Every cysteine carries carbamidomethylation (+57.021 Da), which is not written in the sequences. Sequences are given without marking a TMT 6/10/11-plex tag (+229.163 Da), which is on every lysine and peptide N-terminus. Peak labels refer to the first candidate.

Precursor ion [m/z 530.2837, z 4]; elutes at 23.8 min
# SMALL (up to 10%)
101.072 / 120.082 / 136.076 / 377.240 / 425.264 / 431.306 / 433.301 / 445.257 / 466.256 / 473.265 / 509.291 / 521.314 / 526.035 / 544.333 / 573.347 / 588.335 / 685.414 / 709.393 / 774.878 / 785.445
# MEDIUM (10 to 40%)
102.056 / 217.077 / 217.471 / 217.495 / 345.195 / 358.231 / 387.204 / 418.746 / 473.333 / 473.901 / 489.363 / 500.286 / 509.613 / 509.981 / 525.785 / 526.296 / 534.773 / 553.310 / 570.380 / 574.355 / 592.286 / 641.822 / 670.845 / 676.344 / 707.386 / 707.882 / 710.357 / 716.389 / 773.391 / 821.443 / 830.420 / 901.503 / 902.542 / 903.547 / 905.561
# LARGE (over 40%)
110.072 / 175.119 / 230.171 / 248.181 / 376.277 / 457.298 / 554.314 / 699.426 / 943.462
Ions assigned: 175.119: y1+; 500.286: y4+; 534.773: y9++; 592.286: y10++; 641.822: y11++; 710.357: y12++; 473.901: y12+++; 774.878: y13++; 358.231: b2+; 457.298: b3+; 570.380: b4+; 699.426: b5+; 418.746: b6++; 525.785: b8++; 526.035: parent-NH3++++; 102.056: E immonium; 110.072: H immonium; 230.171: intact tag
Peptide matches:
- GAVIEHVDHSGMRPLDR - 0.99
PTMs: only the fixed ones
Chemical formula: C87[13C]4H149N28[15N]O27S
Explained intensity: 45%
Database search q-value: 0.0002
Source protein: Protein TANC1 (Tanc1, Q6F6B3)
Protein's organism: Rattus norvegicus
Residues the ladder does not order: G1-A2, H9-R13, P14-D16

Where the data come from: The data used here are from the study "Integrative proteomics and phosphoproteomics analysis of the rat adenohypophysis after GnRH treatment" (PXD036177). The biological material was derived from Rattus norvegicus. Conditions of this sample: material: adenohypophysis; multiplexed conditions: negative control and GnRH (gonadorelin) treated. Digested with trypsin. MS2 spectra: HCD, acquired on Q Exactive HF.